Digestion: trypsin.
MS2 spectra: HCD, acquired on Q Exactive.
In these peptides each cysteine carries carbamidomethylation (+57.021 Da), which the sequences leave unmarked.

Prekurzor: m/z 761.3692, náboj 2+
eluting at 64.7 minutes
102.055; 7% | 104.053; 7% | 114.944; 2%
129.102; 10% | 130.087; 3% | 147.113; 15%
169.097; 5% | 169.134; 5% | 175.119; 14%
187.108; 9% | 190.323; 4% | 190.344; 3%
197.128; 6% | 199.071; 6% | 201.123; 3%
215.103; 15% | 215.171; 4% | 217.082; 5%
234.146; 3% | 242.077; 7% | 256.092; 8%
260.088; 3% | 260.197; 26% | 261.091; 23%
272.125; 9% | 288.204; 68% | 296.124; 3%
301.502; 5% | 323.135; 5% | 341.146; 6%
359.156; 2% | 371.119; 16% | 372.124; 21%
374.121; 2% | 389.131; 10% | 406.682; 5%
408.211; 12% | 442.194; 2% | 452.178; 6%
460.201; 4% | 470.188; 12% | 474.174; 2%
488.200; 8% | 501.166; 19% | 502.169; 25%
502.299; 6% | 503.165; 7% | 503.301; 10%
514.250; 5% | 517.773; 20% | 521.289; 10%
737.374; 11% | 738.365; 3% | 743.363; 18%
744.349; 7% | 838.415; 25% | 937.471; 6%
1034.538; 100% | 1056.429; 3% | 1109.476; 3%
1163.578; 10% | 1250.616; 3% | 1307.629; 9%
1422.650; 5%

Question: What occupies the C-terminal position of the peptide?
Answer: K (lysine).

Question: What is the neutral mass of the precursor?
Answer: From (m/z − 1.00728) × 2 we get 1520.724 Da.

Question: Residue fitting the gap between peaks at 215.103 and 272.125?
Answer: The difference is 57.022, which corresponds to glycine (G), residue mass 57.021.

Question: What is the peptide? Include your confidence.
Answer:
  VDGSEPVTSEISSSK - 0.99

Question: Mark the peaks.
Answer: 102.055 is E immonium, 129.102 is y1-H2O, 130.087 is y1-NH3, 147.113 is y1, 169.134 is int PV-CO, 187.108 is a2, 197.128 is int PV, 199.071 is int SE-H2O, 201.123 is int VT, 215.103 is b2, 217.082 is int SE, 234.146 is y2, 242.077 is int DGS-H2O, 260.088 is int DGS, 272.125 is b3, 341.146 is b4-H2O, 359.156 is b4, 389.131 is int DGSE, 408.211 is y4, 460.201 is a5, 470.188 is b5-H2O, 488.200 is b5, 514.250 is int PVTSE, 517.773 is y10++, 521.289 is y5, 737.374 is y7, 838.415 is y8, 937.471 is y9, 1034.538 is y10, 1163.578 is y11, 1250.616 is y12, 1307.629 is y13, 1422.650 is y14